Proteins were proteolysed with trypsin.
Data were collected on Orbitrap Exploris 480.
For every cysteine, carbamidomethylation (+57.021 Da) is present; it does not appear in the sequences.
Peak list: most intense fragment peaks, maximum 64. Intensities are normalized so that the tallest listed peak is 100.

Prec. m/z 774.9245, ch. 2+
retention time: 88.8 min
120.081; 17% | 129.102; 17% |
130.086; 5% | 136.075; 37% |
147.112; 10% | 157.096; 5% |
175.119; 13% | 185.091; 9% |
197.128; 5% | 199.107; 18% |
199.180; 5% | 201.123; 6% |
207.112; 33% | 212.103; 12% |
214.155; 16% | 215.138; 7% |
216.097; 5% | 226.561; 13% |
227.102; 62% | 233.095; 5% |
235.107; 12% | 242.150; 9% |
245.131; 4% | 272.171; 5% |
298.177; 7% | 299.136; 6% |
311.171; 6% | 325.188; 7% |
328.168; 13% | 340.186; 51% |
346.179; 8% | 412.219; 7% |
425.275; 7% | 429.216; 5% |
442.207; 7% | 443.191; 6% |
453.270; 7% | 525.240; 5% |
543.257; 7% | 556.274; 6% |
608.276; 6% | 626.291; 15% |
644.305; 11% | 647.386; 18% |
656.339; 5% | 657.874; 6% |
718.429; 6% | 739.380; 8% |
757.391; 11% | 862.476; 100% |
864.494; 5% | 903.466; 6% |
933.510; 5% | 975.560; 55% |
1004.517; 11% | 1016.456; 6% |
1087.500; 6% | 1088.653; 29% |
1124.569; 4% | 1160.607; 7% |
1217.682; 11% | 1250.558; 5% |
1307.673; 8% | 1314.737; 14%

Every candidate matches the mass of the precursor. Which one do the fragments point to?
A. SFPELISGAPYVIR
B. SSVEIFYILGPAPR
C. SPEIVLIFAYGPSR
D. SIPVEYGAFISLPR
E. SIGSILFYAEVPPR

Option: A; peptide: SFPELISGAPYVIR. Compare the matched b and y ions: 10 for A, 2 for B, 2 for C, 4 for D and 3 for E.

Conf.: 99%
Fragment annotation:
m/z 175.119: y1 +R
m/z 647.386: y5
m/z 718.429: y6 +A
m/z 862.476: y8 +SG
m/z 975.560: y9 +I
m/z 1088.653: y10 +L
m/z 1217.682: y11 +E
m/z 1314.737: y12 +P
m/z 657.874: y12^2
m/z 235.107: b2 +SF
m/z 443.191: b4-H2O
m/z 556.274: b5-H2O
m/z 207.112: a2
m/z 199.107: PE-CO internal
m/z 201.123: IS internal
m/z 216.097: SGA internal
m/z 227.102: PE internal
m/z 340.186: PEL internal
m/z 453.270: PELI internal
m/z 120.081: imm. F
m/z 136.075: imm. Y